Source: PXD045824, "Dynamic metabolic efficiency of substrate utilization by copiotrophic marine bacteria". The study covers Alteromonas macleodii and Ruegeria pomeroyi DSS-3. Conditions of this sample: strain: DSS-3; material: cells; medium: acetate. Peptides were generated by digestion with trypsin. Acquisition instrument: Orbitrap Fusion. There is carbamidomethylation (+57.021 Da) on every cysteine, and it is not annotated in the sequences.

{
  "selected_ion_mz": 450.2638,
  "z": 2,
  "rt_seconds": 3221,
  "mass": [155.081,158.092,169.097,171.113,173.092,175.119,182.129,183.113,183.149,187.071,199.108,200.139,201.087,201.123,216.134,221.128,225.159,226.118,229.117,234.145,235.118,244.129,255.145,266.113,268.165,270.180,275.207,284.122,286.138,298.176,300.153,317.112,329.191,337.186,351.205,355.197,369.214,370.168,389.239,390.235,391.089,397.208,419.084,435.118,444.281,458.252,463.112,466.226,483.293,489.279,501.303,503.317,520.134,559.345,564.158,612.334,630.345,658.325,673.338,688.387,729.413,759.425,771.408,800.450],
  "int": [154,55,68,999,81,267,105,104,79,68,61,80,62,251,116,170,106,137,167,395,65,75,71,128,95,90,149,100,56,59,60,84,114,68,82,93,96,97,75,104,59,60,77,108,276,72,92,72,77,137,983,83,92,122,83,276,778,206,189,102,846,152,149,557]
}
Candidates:
1. VAVEGPLSK: 0.99
Modifications: none | Matched intensity: 62% | Backbone bonds with an ion: 6 of 8 | Source protein: Methyltransferase, putative (SPO3655, Q5LMA8) | Position in protein: 115-123 | Neutral mass: 898.513 Da | Order not fixed by the main ion series: P6-L7, S8-K9
Peak annotations:
  171.113 b2+
  501.303 y5+
  729.413 y7+
  630.345 y6+
  800.450 y8+
  234.145 y2+
  444.281 y4+
  612.334 y6-H2O+
  201.123 LS internal
  229.117 VE internal
  155.081 GP internal
  266.113 EGP-H2O internal
  216.134 y2-H2O+
  183.113 LS-H2O internal
  284.122 EGP internal
  268.165 GPL internal
  355.197 GPLS internal
  270.180 b3+
  483.293 y5-H2O+
  187.071 EG internal
  397.208 EGPL internal
  300.153 AVE internal
  298.176 PLS internal
  286.138 VEG internal